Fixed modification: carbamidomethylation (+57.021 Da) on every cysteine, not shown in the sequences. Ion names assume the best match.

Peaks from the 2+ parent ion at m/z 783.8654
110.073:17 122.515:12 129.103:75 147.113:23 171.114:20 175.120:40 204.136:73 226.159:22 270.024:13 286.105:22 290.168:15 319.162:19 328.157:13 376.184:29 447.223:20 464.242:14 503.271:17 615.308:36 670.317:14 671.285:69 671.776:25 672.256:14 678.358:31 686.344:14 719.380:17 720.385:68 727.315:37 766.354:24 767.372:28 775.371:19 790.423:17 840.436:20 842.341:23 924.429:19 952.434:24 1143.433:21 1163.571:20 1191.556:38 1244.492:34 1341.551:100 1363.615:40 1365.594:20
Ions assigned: 147.113: y1 | 204.136: y2 | 319.162: y3 | 376.184: y4 | 447.223: y5 | 615.308: y7 | 686.344: y8 | 840.436: y10 | 286.105: b3 | 727.315: b9 | 952.434: b12 | 1191.556: b15 | 1363.615: b17 | 129.103: y1-H2O | 924.429: a12
ID: [Formyl]-AEGGGGGGRPGAPAAGDGK
Certainty: fairly high, 90%
Mass error: -1.3 ppm
Intensity explained: 40%
Backbone bonds with an ion: 9 of 18
Source protein: Heterogeneous nuclear ribonucleoprotein U (HNRNPU, Q00839)
Protein positions: 216-234
Precursor neutral mass: 1565.716 Da

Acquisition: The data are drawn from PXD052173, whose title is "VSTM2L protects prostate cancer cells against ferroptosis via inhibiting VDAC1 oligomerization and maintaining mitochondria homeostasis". Biological source: Homo sapiens. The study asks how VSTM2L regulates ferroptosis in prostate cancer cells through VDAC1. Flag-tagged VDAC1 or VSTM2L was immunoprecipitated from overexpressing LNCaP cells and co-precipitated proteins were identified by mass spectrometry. Conditions of this sample: strain: LNCaP; material: cells; health: prostate cancer; genotype: overexpression of Flag-VDAC1; treatment: anti-Flag pull-down of VDAC1; extract: anti-Flag immunoprecipitate, gel bands. The protein sample was treated with trypsin for digestion. Fragment spectra were generated by HCD and measured on Q Exactive HF.